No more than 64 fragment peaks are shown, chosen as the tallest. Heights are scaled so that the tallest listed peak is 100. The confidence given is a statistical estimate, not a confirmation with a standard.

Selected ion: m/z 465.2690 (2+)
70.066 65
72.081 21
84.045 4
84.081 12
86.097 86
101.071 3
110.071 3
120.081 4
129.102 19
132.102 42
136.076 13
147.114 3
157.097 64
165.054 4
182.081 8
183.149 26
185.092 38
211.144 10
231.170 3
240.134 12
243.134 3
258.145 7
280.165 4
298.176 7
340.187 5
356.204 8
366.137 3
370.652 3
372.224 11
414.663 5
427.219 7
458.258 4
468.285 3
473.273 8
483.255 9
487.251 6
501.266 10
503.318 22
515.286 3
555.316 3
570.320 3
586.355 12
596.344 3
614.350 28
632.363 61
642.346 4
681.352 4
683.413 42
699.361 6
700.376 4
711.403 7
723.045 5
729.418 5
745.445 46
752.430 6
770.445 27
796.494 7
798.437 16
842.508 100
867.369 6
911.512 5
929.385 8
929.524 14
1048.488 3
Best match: SPIEKSGVL
Assignment confidence: high, 99%
Modified residues: none; Formula: C41H72N10O14; Theoretical neutral mass: 928.5229 Da; Precursor error: +0.5 ppm; Explained intensity: 67%; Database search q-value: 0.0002; Observed mass: 928.523 Da; Residues whose order the peaks leave open: S1-P2
Assignments:
70.066 → P immonium
72.081 → V immonium
84.045 → E-18 immonium
84.081 → K-17 immonium
86.097 → L/I immonium
132.102 → y1
157.097 → a2
183.149 → int. PI-28
185.092 → b2
211.144 → int. PI
231.170 → y2
240.134 → int. EK-18
243.134 → int. IE
258.145 → int. EK
280.165 → b3-18
298.176 → b3
340.187 → int. PIE
372.224 → int. KSGV
427.219 → b4
458.258 → int. IEKS
468.285 → int. PIEK
503.318 → y5
555.316 → b5
614.350 → y6-18
632.363 → y6
642.346 → b6
681.352 → b7-18
699.361 → b7
745.445 → y7
770.445 → a8
798.437 → b8
929.524 → prec

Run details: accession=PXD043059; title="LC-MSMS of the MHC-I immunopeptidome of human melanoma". Sample species: Homo sapiens. Recorded for this sample: extract: MHC class I immunoprecipitated peptides. No enzymatic digestion preceded the measurement of these peptides. The measurements were made on orbitrap.